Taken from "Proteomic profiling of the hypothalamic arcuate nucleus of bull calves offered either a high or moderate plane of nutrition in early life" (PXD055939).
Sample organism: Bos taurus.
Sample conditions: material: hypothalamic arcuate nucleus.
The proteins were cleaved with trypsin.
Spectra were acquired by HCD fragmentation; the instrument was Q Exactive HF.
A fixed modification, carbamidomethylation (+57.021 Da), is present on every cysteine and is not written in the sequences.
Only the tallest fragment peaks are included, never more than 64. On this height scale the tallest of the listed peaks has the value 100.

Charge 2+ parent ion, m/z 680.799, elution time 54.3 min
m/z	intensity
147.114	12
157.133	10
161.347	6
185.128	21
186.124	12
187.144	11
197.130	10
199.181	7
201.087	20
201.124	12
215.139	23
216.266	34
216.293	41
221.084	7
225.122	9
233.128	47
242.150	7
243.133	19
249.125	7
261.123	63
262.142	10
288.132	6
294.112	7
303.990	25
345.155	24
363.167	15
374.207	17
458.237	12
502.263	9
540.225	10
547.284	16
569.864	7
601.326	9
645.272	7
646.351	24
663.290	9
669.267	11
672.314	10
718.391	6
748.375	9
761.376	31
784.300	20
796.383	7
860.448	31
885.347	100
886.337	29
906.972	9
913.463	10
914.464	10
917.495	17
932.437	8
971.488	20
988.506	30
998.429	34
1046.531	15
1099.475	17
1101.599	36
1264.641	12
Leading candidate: GGFTITDEYDDK
ID confidence: 0.99
Modifications: none
Monoisotopic mass: 1359.5830 Da
Share of listed intensity explained: 25%
Bond coverage: 7 of 11
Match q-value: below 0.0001
Residues whose order the peaks leave open: G1-T4, Y9-D10
Assigned peaks: 147.11 (y_1), 262.14 (y_2), 345.16 (b_4-H2O), 363.17 (b_4), 458.24 (b_5-H2O), 540.23 (y_4), 669.27 (y_5), 784.30 (y_6), 885.35 (y_7), 998.43 (y_8), 1099.48 (b_10)